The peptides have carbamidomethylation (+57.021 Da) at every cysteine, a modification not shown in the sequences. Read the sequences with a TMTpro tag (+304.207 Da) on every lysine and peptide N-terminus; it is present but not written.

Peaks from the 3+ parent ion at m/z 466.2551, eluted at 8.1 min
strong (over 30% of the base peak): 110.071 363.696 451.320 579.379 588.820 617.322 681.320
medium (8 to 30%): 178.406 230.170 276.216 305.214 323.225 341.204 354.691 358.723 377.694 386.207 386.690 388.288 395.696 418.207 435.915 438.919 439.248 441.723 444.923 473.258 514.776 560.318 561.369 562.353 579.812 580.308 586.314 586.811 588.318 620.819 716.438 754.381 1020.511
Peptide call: M(ox)GGDHQK
Match probability: 0.99
Elemental formula: C46[13C]14H99N13[15N]4O18S
Calculated mass: 1395.7426 Da
Explained intensity: 54%
Bond coverage: 4 of 6
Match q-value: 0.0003
From protein: A-kinase anchor protein 12 (AKAP12, Q02952)
Protein positions: 707-713
Protein's organism: Homo sapiens
Neutral mass: 1395.743 Da
Termini: one end was not made by the enzyme
Fragment ions: 110.07 [H immonium] | 305.21 [intact tag] | 358.72 [y3++] | 444.92 [prec-CH4SO+++] | 451.32 [y1] | 473.26 [y6++] | 561.37 [y2-H2O] | 562.35 [y2-NH3] | 579.38 [y2] | 617.32 [b4-CH4SO] | 681.32 [b4] | 716.44 [y3] | 754.38 [b5-CH4SO]

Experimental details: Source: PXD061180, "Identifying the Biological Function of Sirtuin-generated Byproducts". The biological source of the sample is Homo sapiens. Sample details: strain: HCT116; material: cell lysate; extract: soluble fraction after 48-58 °C heat gradient; multiplexed treatments: water control, O-acetyl-ADP-ribose, ADP-ribose, nicotinamide, NAD, AMP (1 mM each). Protein digestion was performed with trypsin. The peptide ions were fragmented by HCD; the mass spectrometer was Orbitrap Fusion Lumos.